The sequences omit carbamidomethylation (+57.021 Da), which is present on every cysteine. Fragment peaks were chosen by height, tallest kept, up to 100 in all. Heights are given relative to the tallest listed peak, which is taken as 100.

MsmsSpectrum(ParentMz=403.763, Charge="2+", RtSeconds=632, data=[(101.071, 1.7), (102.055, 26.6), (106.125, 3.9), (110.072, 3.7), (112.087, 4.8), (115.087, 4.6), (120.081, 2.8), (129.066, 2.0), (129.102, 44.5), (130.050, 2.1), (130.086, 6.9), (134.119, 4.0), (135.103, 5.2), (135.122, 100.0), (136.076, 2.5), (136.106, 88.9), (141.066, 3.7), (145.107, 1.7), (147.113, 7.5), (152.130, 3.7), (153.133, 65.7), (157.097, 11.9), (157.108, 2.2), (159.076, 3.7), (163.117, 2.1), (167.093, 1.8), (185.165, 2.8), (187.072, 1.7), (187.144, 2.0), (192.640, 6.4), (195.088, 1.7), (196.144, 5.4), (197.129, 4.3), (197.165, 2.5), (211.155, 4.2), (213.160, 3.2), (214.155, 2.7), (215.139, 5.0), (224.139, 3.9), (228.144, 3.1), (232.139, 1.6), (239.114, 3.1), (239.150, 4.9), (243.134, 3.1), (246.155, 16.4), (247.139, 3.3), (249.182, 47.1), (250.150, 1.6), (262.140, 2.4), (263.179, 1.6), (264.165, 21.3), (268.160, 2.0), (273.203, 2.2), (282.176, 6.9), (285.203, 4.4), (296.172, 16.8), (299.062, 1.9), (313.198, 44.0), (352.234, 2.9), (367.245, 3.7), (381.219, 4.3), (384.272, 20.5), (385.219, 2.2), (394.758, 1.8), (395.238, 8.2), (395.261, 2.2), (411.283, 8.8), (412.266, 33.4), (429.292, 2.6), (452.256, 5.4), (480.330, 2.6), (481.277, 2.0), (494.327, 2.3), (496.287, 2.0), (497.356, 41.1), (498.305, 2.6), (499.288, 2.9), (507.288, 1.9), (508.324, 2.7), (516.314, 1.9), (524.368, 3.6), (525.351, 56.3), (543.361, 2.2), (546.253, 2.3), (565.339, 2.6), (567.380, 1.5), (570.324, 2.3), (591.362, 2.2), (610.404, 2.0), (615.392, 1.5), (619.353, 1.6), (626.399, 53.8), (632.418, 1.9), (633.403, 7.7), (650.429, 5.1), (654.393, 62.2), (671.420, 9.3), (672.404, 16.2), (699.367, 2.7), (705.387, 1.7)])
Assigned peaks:
m/z 153.133: y1
m/z 543.361: y5
m/z 672.404: y6
m/z 264.165: b2
m/z 654.393: b6
m/z 135.122: y1-H2O
m/z 136.106: y1-NH3
m/z 246.155: b2-H2O
m/z 247.139: b2-NH3
m/z 626.399: a6
m/z 394.758: prec-H2O++
m/z 102.055: immonium E
Candidate: K[+6.0201]EPPPVK[+6.0201], probable
Elemental formula: C25[13C]12H63N9O10
Backbone bonds with an ion: 3 of 6
Source protein: EF-hand domain-containing protein 1 (Efhc1, Q9D9T8)
Location: 372-378
Taxon: Mus musculus
Measured neutral mass: 805.511 Da

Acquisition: Organism: Mus musculus. Experimental condition: treatment: germ-free. Digestion was done with trypsin. Note that fragmentation was by HCD.